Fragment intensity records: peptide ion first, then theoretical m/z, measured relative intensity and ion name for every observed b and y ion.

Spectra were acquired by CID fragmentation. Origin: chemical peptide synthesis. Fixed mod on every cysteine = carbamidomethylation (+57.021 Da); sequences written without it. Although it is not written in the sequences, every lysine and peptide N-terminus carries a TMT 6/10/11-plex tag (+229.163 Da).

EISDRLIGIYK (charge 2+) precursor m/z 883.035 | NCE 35
peak_mz=546.361 abundance=100 assignment=y7^2, peak_mz=674.356 abundance=68 assignment=b4, peak_mz=1091.714 abundance=62 assignment=y7, peak_mz=703.932 abundance=55 assignment=y10^2, peak_mz=709.445 abundance=45 assignment=y4, peak_mz=376.276 abundance=39 assignment=y1, peak_mz=539.339 abundance=37 assignment=y2, peak_mz=935.613 abundance=28 assignment=y6, peak_mz=822.529 abundance=27 assignment=y5, peak_mz=1226.731 abundance=24 assignment=b9,
peak_mz=695.401 abundance=23 assignment=b10^2, peak_mz=830.457 abundance=23 assignment=b5, peak_mz=1389.794 abundance=22 assignment=b10, peak_mz=1056.625 abundance=17 assignment=b7, peak_mz=359.213 abundance=14 assignment=b1, peak_mz=1406.857 abundance=13 assignment=y10, peak_mz=472.297 abundance=12 assignment=b2, peak_mz=652.423 abundance=12 assignment=y3, peak_mz=943.541 abundance=10 assignment=b6, peak_mz=1113.646 abundance=9 assignment=b8,
peak_mz=1293.773 abundance=9 assignment=y9, peak_mz=613.869 abundance=8 assignment=b9^2, peak_mz=559.329 abundance=6 assignment=b3, peak_mz=557.327 abundance=5 assignment=b8^2, peak_mz=603.874 abundance=5 assignment=y8^2, peak_mz=647.390 abundance=4 assignment=y9^2, peak_mz=1206.741 abundance=4 assignment=y8, peak_mz=415.732 abundance=3 assignment=b5^2, peak_mz=528.816 abundance=2 assignment=b7^2

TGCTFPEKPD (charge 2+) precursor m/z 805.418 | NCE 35
peak_mz=690.373 abundance=100 assignment=b8^2, peak_mz=796.386 abundance=48 assignment=b5, peak_mz=814.451 abundance=28 assignment=y5, peak_mz=1022.481 abundance=28 assignment=b7, peak_mz=649.318 abundance=16 assignment=b4, peak_mz=588.355 abundance=11 assignment=y3, peak_mz=738.900 abundance=10 assignment=b9^2, peak_mz=961.519 abundance=10 assignment=y6, peak_mz=548.270 abundance=9 assignment=b3, peak_mz=1279.619 abundance=8 assignment=y9,
peak_mz=1062.567 abundance=7 assignment=y7, peak_mz=1222.598 abundance=6 assignment=y8, peak_mz=331.218 abundance=4 assignment=b1, peak_mz=717.398 abundance=4 assignment=y4, peak_mz=388.239 abundance=3 assignment=b2, peak_mz=1379.739 abundance=2 assignment=b8, peak_mz=611.802 abundance=1 assignment=y8^2, peak_mz=893.439 abundance=1 assignment=b6

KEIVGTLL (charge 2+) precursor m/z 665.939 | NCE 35
peak_mz=600.392 abundance=100 assignment=b7^2, peak_mz=543.850 abundance=99 assignment=b6^2, peak_mz=464.815 abundance=32 assignment=b4^2, peak_mz=493.326 abundance=21 assignment=b5^2, peak_mz=928.623 abundance=9 assignment=b4, peak_mz=829.555 abundance=8 assignment=b3, peak_mz=1086.692 abundance=6 assignment=b6, peak_mz=716.471 abundance=5 assignment=b2, peak_mz=587.428 abundance=4 assignment=b1, peak_mz=615.408 abundance=4 assignment=y6,
peak_mz=985.645 abundance=4 assignment=b5, peak_mz=502.324 abundance=3 assignment=y5, peak_mz=245.186 abundance=2 assignment=y2

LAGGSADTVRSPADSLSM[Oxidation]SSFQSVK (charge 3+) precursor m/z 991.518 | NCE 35
peak_mz=764.402 abundance=100 assignment=b14^2, peak_mz=1445.751 abundance=33 assignment=y11, peak_mz=801.430 abundance=25 assignment=b7, peak_mz=1086.562 abundance=17 assignment=y18^2, peak_mz=1315.650 abundance=12 assignment=y24^2, peak_mz=376.276 abundance=8 assignment=y1, peak_mz=864.937 abundance=8 assignment=y14^2, peak_mz=908.453 abundance=8 assignment=y15^2, peak_mz=1206.089 abundance=8 assignment=b22^2, peak_mz=1280.132 abundance=8 assignment=y23^2,
peak_mz=562.376 abundance=4 assignment=y3, peak_mz=579.805 abundance=4 assignment=y8^2, peak_mz=837.503 abundance=4 assignment=y5, peak_mz=924.535 abundance=4 assignment=y6, peak_mz=1068.526 abundance=4 assignment=b20^2, peak_mz=1251.621 abundance=4 assignment=y22^2, peak_mz=1299.139 abundance=4 assignment=b24^2, peak_mz=1527.797 abundance=4 assignment=b14

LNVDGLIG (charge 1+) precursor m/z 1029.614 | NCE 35
peak_mz=671.393 abundance=100 assignment=b4, peak_mz=954.582 abundance=91 assignment=b7, peak_mz=841.498 abundance=86 assignment=b6, peak_mz=728.414 abundance=20 assignment=b5, peak_mz=457.297 abundance=10 assignment=b2, peak_mz=556.366 abundance=10 assignment=b3, peak_mz=343.254 abundance=4 assignment=b1, peak_mz=573.324 abundance=1 assignment=y6

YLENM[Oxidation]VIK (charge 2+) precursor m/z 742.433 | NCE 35
peak_mz=1091.633 abundance=100 assignment=y7, peak_mz=393.234 abundance=90 assignment=b1, peak_mz=376.276 abundance=61 assignment=y1, peak_mz=635.360 abundance=58 assignment=b3, peak_mz=588.428 abundance=48 assignment=y3, peak_mz=489.360 abundance=39 assignment=y2, peak_mz=1108.591 abundance=39 assignment=b7, peak_mz=506.318 abundance=35 assignment=b2, peak_mz=849.507 abundance=32 assignment=y5, peak_mz=978.549 abundance=26 assignment=y6,
peak_mz=896.439 abundance=19 assignment=b5, peak_mz=995.507 abundance=19 assignment=b6, peak_mz=735.464 abundance=16 assignment=y4, peak_mz=749.403 abundance=16 assignment=b4, peak_mz=546.320 abundance=6 assignment=y7^2

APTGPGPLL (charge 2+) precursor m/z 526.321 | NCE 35
peak_mz=496.313 abundance=100 assignment=y5, peak_mz=556.329 abundance=89 assignment=b4, peak_mz=499.308 abundance=44 assignment=b3, peak_mz=553.334 abundance=44 assignment=y6, peak_mz=710.403 abundance=41 assignment=b6, peak_mz=342.239 abundance=26 assignment=y3, peak_mz=301.207 abundance=22 assignment=b1, peak_mz=751.435 abundance=19 assignment=y8, peak_mz=920.540 abundance=7 assignment=b8

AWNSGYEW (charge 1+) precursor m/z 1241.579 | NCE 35
peak_mz=1037.489 abundance=100 assignment=b7, peak_mz=908.446 abundance=43 assignment=b6, peak_mz=745.383 abundance=20 assignment=b5, peak_mz=601.330 abundance=15 assignment=b3, peak_mz=688.362 abundance=13 assignment=b4, peak_mz=487.287 abundance=9 assignment=b2, peak_mz=941.379 abundance=4 assignment=y7

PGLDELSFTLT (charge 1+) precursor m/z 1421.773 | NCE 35
peak_mz=612.355 abundance=100 assignment=b4, peak_mz=741.398 abundance=58 assignment=b5, peak_mz=854.482 abundance=52 assignment=b6, peak_mz=1189.630 abundance=44 assignment=b9, peak_mz=941.514 abundance=42 assignment=b7, peak_mz=1088.583 abundance=38 assignment=b8, peak_mz=1302.714 abundance=23 assignment=b10, peak_mz=497.328 abundance=12 assignment=b3, peak_mz=1038.535 abundance=4 assignment=y9, peak_mz=925.451 abundance=2 assignment=y8

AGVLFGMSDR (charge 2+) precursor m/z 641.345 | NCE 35
peak_mz=1107.571 abundance=100 assignment=b9, peak_mz=570.381 abundance=49 assignment=b4, peak_mz=825.392 abundance=36 assignment=y7, peak_mz=981.482 abundance=36 assignment=y9, peak_mz=457.297 abundance=35 assignment=b3, peak_mz=774.471 abundance=33 assignment=b6, peak_mz=717.450 abundance=31 assignment=b5, peak_mz=905.512 abundance=27 assignment=b7, peak_mz=712.308 abundance=23 assignment=y6, peak_mz=565.240 abundance=17 assignment=y5,
peak_mz=301.207 abundance=16 assignment=b1, peak_mz=358.229 abundance=14 assignment=b2, peak_mz=992.544 abundance=11 assignment=b8, peak_mz=924.461 abundance=8 assignment=y8, peak_mz=377.178 abundance=4 assignment=y3, peak_mz=491.245 abundance=3 assignment=y9^2, peak_mz=508.218 abundance=3 assignment=y4, peak_mz=290.146 abundance=2 assignment=y2, peak_mz=356.658 abundance=1 assignment=y6^2

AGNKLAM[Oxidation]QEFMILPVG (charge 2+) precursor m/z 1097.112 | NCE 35
peak_mz=961.536 abundance=100 assignment=b13^2, peak_mz=905.480 abundance=66 assignment=y8, peak_mz=848.452 abundance=23 assignment=b11^2, peak_mz=1059.596 abundance=9 assignment=b15^2, peak_mz=782.932 abundance=7 assignment=b10^2, peak_mz=709.397 abundance=3 assignment=b9^2, peak_mz=1033.539 abundance=2 assignment=y9, peak_mz=1922.064 abundance=2 assignment=b13, peak_mz=942.614 abundance=1 assignment=b5, peak_mz=1013.651 abundance=1 assignment=b6,
peak_mz=1808.980 abundance=1 assignment=b12

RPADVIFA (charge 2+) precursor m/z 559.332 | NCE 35
peak_mz=514.808 abundance=100 assignment=b7^2, peak_mz=441.274 abundance=93 assignment=b6^2, peak_mz=335.198 abundance=81 assignment=b4^2, peak_mz=881.541 abundance=43 assignment=b6, peak_mz=384.732 abundance=35 assignment=b5^2, peak_mz=237.123 abundance=22 assignment=y2, peak_mz=768.457 abundance=14 assignment=b5, peak_mz=669.388 abundance=11 assignment=b4, peak_mz=386.271 abundance=9 assignment=b1, peak_mz=483.324 abundance=4 assignment=b2,
peak_mz=449.276 abundance=3 assignment=y4, peak_mz=554.361 abundance=3 assignment=b3, peak_mz=732.393 abundance=3 assignment=y7, peak_mz=350.207 abundance=2 assignment=y3

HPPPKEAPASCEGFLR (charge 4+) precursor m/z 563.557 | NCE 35
peak_mz=629.000 abundance=100 assignment=y15^3, peak_mz=405.913 abundance=90 assignment=b7^3, peak_mz=518.748 abundance=56 assignment=y9^2, peak_mz=608.366 abundance=52 assignment=b7^2, peak_mz=461.943 abundance=50 assignment=b9^3, peak_mz=367.229 abundance=47 assignment=b1, peak_mz=587.312 abundance=30 assignment=b12^3, peak_mz=492.293 abundance=29 assignment=y4, peak_mz=692.411 abundance=23 assignment=b9^2, peak_mz=382.234 abundance=20 assignment=b6^3,
peak_mz=438.264 abundance=20 assignment=b8^3, peak_mz=544.297 abundance=19 assignment=b11^3, peak_mz=621.336 abundance=19 assignment=y5, peak_mz=490.954 abundance=18 assignment=b10^3, peak_mz=508.326 abundance=14 assignment=b5^2, peak_mz=868.398 abundance=14 assignment=y7, peak_mz=1036.488 abundance=13 assignment=y9, peak_mz=572.848 abundance=11 assignment=b6^2, peak_mz=606.319 abundance=11 assignment=b13^3, peak_mz=735.927 abundance=10 assignment=b10^2,
peak_mz=781.366 abundance=10 assignment=y6, peak_mz=339.220 abundance=9 assignment=b5^3, peak_mz=435.271 abundance=8 assignment=y3, peak_mz=391.187 abundance=7 assignment=y6^2, peak_mz=531.947 abundance=7 assignment=y12^3, peak_mz=655.342 abundance=7 assignment=b14^3, peak_mz=939.435 abundance=5 assignment=y8, peak_mz=434.703 abundance=4 assignment=y7^2, peak_mz=288.203 abundance=3 assignment=y2, peak_mz=464.282 abundance=3 assignment=b2,
peak_mz=470.221 abundance=3 assignment=y8^2, peak_mz=596.649 abundance=3 assignment=y14^3, peak_mz=656.893 abundance=3 assignment=b8^2, peak_mz=175.119 abundance=2 assignment=y1, peak_mz=618.788 abundance=2 assignment=y11^2, peak_mz=658.387 abundance=2 assignment=b4, peak_mz=845.943 abundance=2 assignment=y13^2, peak_mz=281.171 abundance=1 assignment=b3^2, peak_mz=797.416 abundance=1 assignment=y12^2, peak_mz=1039.051 abundance=1 assignment=b15^2

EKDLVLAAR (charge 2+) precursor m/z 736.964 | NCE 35
peak_mz=642.430 abundance=100 assignment=y6, peak_mz=831.498 abundance=90 assignment=b3, peak_mz=614.389 abundance=45 assignment=b7^2, peak_mz=578.871 abundance=40 assignment=b6^2, peak_mz=649.908 abundance=35 assignment=b8^2, peak_mz=557.861 abundance=30 assignment=y8^2, peak_mz=522.329 abundance=20 assignment=b5^2, peak_mz=716.471 abundance=20 assignment=b2, peak_mz=1298.808 abundance=20 assignment=b8, peak_mz=1227.771 abundance=15 assignment=b7,
peak_mz=472.794 abundance=10 assignment=b4^2, peak_mz=1043.650 abundance=10 assignment=b5, peak_mz=1114.715 abundance=10 assignment=y8, peak_mz=1156.734 abundance=10 assignment=b6, peak_mz=359.213 abundance=5 assignment=b1, peak_mz=430.277 abundance=5 assignment=y4, peak_mz=757.457 abundance=5 assignment=y7, peak_mz=944.582 abundance=5 assignment=b4